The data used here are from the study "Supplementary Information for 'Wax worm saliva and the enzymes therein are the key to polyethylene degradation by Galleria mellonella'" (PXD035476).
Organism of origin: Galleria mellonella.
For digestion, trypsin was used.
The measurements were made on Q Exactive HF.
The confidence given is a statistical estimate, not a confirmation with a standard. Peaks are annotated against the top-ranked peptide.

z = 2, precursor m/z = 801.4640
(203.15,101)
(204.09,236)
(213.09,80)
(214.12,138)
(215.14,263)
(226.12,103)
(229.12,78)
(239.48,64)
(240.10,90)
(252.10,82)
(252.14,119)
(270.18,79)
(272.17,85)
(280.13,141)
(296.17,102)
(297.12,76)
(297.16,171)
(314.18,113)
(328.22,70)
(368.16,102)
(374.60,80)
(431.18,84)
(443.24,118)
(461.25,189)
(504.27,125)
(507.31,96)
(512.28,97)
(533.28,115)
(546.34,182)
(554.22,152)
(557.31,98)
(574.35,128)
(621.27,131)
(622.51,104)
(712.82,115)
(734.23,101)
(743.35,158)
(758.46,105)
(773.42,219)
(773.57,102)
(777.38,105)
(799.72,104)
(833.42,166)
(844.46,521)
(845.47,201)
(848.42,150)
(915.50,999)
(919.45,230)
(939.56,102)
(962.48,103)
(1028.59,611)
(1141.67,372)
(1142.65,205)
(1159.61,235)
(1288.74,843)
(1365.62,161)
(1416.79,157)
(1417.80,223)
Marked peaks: y7 = 773.42 | y8 +A = 844.46 | y9 +A = 915.50 | y10 +L = 1028.59 | y11 +L = 1141.67 | y12 +F = 1288.74 | y13 +Q = 1416.79 | b2 +[+57.0215]-KQ = 314.18 | b3 +F = 461.25 | b6 +LLA = 758.46 | b2-H2O = 296.17 | b2-NH3 = 297.16 | b3-H2O = 443.24 | b4-NH3 = 557.31 | internal-AAA = 214.12 | internal-IT = 215.14 | y13 isotope = 1417.80
Candidate peptides:
#1 [+57.0215]-KQFLLAAANAITQR	50%
#2 K[+57.0215]QFLLAAANAITQR	40%
These differ only in where the modification sits.
Neutral mass: 1600.913 Da